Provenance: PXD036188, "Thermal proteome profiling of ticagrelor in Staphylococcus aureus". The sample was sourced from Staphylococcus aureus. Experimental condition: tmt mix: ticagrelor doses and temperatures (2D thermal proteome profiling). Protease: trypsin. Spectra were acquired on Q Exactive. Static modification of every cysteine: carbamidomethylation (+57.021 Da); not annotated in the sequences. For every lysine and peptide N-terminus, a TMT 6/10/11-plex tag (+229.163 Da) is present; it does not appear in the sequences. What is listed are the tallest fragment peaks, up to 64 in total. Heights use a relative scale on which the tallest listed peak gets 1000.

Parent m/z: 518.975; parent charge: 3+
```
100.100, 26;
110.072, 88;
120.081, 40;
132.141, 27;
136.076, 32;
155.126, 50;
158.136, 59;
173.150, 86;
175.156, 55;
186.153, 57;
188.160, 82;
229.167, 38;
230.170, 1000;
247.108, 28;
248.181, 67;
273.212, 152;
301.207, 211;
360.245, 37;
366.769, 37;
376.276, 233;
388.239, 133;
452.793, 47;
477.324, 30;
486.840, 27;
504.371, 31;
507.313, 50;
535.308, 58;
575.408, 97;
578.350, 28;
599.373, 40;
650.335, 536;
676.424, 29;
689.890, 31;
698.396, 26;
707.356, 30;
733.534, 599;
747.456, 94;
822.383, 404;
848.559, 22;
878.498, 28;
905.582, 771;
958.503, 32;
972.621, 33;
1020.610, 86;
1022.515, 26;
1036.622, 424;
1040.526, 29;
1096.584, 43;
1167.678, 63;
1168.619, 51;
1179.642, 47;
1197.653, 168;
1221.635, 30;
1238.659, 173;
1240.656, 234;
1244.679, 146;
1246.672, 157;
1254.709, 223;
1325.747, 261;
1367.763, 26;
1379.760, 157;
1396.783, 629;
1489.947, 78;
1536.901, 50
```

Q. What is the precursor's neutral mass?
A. Evaluating 3 × (m/z − 1.00728) gives 1553.903 Da.

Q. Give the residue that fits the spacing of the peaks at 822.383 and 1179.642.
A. The two peaks differ by 357.259; this matches lysine (K) with a TMT 6/10/11-plex tag, residue mass 357.258.

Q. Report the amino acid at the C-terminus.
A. Lysine, written K.

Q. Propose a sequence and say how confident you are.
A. ASFDGDKK
Confidence: very high

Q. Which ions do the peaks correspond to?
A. 230.17 whole tag, 905.58 y4, 733.53 y2, 650.34 b4, 822.38 b6, 376.28 y1, 1254.71 y7, 301.21 b1, 273.21 a1, 388.24 b2, 1020.61 y5, 1167.68 y6, 535.31 b3, 507.31 a3, 1179.64 b7, 120.08 immonium F, 360.25 a2, 707.36 b5, 848.56 y3

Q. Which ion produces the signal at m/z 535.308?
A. m/z 535.308: b3, the first 3 residues (ASF), charge 1+.

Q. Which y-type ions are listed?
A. y1, y2, y3, y4, y5, y6 and y7.

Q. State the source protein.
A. 6-phosphogluconate dehydrogenase, decarboxylating (gnd, Q931R3), residues 307 to 314.

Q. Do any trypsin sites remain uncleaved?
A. Yes; the enzyme missed 1, after K7.